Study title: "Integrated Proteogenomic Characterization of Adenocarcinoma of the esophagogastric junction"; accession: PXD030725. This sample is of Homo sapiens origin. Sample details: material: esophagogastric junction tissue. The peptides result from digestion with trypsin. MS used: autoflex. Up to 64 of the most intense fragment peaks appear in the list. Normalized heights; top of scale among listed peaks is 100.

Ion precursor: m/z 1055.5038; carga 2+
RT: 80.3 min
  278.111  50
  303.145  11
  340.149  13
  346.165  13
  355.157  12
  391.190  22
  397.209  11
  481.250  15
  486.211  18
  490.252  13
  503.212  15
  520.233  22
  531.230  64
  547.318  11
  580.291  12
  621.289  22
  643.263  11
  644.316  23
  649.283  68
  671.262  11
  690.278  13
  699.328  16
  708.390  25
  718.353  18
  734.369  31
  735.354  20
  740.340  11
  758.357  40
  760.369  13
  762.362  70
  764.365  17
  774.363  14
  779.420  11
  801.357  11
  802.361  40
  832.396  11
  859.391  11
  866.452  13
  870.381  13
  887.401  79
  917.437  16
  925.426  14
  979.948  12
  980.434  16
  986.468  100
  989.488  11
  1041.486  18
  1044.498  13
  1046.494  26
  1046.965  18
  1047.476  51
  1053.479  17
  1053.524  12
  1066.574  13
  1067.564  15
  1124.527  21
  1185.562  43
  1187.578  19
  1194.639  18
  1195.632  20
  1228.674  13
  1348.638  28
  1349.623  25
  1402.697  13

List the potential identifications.
YNLEELYQAVENLC(cam)SHK
Reliability: 99%

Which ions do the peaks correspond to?
278.111,b_2
503.212,b_4-NH3
520.233,b_4
531.230,y_4
621.289,a_5
644.316,y_5
649.283,b_5
734.369,a_6
740.340,y_6-H2O
758.357,y_6
762.362,b_6
870.381,y_7-NH3
887.401,y_7
925.426,b_7
986.468,y_8
1046.494,prec-H2O^2
1046.965,prec-NH3^2
1053.479,b_8
1124.527,b_9
1185.562,y_10
1348.638,y_11
Likely co-fragmented peptide: ELMGEEILGASLSAPLTSYK [z=2] - y_3 397.209, y_6 708.390, b_7 802.361, y_8 866.452, y_10 1066.574, y_12 1194.639